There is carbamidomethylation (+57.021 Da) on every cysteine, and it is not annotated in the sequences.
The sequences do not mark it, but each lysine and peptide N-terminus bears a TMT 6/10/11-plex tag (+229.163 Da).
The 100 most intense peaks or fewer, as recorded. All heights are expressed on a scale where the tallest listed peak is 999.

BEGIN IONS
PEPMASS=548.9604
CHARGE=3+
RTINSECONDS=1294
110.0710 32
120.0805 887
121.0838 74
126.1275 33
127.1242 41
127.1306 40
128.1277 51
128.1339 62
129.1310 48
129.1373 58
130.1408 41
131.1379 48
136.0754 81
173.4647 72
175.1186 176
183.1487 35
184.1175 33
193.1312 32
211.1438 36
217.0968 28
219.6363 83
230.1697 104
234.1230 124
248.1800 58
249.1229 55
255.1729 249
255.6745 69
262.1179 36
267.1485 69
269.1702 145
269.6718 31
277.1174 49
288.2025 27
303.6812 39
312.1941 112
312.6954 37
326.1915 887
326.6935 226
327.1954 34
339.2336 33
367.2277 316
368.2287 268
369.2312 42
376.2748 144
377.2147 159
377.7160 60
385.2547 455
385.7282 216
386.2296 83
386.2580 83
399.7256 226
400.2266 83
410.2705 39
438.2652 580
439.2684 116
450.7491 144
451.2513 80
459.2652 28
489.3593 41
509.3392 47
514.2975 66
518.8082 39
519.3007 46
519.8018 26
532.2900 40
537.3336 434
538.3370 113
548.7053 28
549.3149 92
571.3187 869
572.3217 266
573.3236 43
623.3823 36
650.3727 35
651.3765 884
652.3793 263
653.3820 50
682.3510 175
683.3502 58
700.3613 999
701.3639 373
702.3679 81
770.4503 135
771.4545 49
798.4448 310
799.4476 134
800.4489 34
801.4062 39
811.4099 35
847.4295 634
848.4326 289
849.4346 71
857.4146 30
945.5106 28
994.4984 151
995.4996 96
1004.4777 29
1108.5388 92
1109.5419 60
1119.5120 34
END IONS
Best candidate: HAVNFFEGEPLR, probability 99%
Modifications: only the fixed ones
Elemental formula: C73[13C]4H114N19[15N]O20
Calculated monoisotopic mass: 1643.8623 Da
From protein: Vacuolar protein 8 (CTHT_0028960, G0S7V6)
Position in protein: 41-52
Order not fixed by the main ion series: none
Matched peaks: 110.07 imm. H, 120.08 imm. F, 121.08 imm. F isotope, 126.13 tag reporter, 127.12 tag reporter, 127.13 tag reporter, 128.13 tag reporter, 128.13 tag reporter, 129.13 tag reporter, 129.14 tag reporter, 130.14 tag reporter, 131.14 tag reporter, 175.12 y1, 183.15 PL-CO internal, 184.12 b1++, 193.13 y3++, 211.14 PL internal, 219.64 b2++, 230.17 tag ion, 234.12 NF-CO internal, 249.12 FE-CO internal, 262.12 NF internal, 269.17 b3++, 269.67 b3++ isotope, 277.12 FE internal, 288.20 y2, 326.19 b4++, 326.69 b4++ isotope, 327.20 b4++ 2nd isotope, 339.23 a1, 367.23 b1, 385.25 y3, 386.26 y3 isotope, 399.73 b5++, 400.23 b5++ isotope, 410.27 a2, 438.27 b2, 439.27 b2 isotope, 509.34 a3, 514.30 y4, 537.33 b3, 538.34 b3 isotope, 571.32 y5, 572.32 y5 isotope, 573.32 y5 2nd isotope, 623.38 a4, 651.38 b4, 652.38 b4 isotope, 653.38 b4 2nd isotope, 682.35 y6-H2O, 683.35 y6-H2O isotope, 700.36 y6, 701.36 y6 isotope, 702.37 y6 2nd isotope, 770.45 a5, 771.45 a5 isotope, 798.44 b5, 799.45 b5 isotope, 800.45 b5 2nd isotope, 847.43 y7, 848.43 y7 isotope, 849.43 y7 2nd isotope, 945.51 b6, 994.50 y8, 995.50 y8 isotope, 1108.54 y9, 1109.54 y9 isotope

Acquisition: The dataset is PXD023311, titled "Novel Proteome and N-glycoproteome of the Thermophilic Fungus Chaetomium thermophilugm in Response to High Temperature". Taxon: Thermochaetoides thermophila. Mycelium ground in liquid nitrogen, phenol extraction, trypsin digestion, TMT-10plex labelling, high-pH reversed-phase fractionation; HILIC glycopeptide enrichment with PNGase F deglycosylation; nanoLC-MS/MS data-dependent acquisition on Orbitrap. Sample conditions: strain: CGMCC 3.17990; material: mycelium; medium: CCM medium; time: 3 days growth; temperature: 30, 50 and 55 °C mixed in one TMT set; fraction: 3. Proteins were cut into peptides with trypsin. The instrument was Q Exactive Plus, and the fragmentation method was HCD.